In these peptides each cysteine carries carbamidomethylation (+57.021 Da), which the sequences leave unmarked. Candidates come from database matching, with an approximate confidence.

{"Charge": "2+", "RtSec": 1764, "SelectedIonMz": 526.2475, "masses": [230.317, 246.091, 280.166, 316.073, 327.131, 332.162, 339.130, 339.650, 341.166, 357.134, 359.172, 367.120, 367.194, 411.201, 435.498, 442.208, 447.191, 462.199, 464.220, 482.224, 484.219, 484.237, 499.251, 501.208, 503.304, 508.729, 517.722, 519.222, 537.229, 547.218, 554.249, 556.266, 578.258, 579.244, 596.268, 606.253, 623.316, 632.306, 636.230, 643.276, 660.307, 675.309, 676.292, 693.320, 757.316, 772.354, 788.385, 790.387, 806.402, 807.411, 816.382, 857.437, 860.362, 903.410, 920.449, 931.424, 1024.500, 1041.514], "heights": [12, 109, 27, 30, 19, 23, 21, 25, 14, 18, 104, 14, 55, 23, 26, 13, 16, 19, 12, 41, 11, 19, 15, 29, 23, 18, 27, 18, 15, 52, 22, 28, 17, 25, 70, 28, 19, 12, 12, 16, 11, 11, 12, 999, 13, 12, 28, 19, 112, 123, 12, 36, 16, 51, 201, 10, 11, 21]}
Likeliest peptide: MNLPNDGYK [secure, 99%]
Modifications: none
Calculated monoisotopic mass: 1050.4804 Da
Precursor error: +0.0 ppm
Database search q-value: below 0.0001
Neutral mass: 1050.480 Da
Stretches of unproven order: G7-K9
Ions assigned:
246.09,b2
327.13,int. PND
341.17,b3-H2O
359.17,b3
367.19,y3
464.22,y4-H2O
482.22,y4
547.22,int. PNDGY
578.26,y5-H2O
579.24,y5-NH3
596.27,y5
675.31,y6-H2O
676.29,y6-NH3
693.32,y6
788.39,y7-H2O
806.40,y7
903.41,y8-NH3
920.45,y8

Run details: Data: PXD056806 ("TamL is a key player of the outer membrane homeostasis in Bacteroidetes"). Source organism: Flavobacterium johnsoniae. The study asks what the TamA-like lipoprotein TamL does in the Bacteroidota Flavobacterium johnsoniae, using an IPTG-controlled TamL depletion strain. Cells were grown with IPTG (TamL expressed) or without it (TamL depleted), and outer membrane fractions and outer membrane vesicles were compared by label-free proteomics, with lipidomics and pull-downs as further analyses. Conditions of this sample: medium: CYE medium. Cleaved with trypsin. Note that the instrument was timsTOF Pro.